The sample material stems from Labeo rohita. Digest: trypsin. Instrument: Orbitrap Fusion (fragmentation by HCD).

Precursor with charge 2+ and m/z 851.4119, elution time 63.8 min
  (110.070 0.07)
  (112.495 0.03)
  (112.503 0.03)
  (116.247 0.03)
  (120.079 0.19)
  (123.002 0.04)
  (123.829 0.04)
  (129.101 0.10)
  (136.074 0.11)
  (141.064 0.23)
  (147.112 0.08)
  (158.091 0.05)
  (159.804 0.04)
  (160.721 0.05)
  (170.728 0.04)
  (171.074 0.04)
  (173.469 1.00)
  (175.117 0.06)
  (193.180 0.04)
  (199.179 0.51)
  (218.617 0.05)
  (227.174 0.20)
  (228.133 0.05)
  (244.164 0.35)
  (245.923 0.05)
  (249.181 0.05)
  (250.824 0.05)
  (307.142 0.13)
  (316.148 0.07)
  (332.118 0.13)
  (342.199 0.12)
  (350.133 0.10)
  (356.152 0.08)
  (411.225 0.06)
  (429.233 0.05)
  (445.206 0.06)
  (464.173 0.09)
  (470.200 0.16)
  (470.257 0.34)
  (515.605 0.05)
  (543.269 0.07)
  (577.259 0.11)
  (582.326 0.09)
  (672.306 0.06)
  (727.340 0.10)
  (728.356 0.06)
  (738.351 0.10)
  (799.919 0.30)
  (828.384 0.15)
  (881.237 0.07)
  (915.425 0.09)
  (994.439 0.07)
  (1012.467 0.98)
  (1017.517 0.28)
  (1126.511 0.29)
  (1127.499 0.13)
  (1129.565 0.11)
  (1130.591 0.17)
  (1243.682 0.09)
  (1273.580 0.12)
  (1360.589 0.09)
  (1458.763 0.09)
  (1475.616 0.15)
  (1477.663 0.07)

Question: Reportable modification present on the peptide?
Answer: Yes, record carbamidomethylation on C14.

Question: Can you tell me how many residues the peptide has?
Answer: The peptide is 15 residues long.

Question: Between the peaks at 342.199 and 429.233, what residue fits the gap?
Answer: They sit 87.034 apart, and that matches serine (S) (residue mass 87.032).

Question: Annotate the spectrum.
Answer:
mz,ion
147.112,y1+
307.142,y2+
470.200,y3+
727.340,y6+
828.384,y7+
915.425,y8+
1012.467,y9+
1126.511,y10+
1273.580,y11+
1475.616,y13+
227.174,b2+
342.199,b3+
429.233,b4+
129.101,y1-H2O+
411.225,b4-H2O+
199.179,a2+
316.148,int IDS
350.133,int DSF
464.173,int DSFN
120.079,imm F
136.074,imm Y

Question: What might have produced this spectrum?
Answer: LIDSFNPSTGTVYC[Carbamidomethyl]K, probability 99%

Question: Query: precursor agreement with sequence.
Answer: Theoretical m/z 851.4113; mass error +0.7 ppm.

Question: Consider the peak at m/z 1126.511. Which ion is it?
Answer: m/z 1126.511 is assigned as y10+, that is, the last 10 residues (NPSTGTVYCK), charge 1+.

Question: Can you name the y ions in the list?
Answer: y1, y2, y3, y6, y7, y8, y9, y10, y11 and y13.

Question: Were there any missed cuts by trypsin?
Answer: No.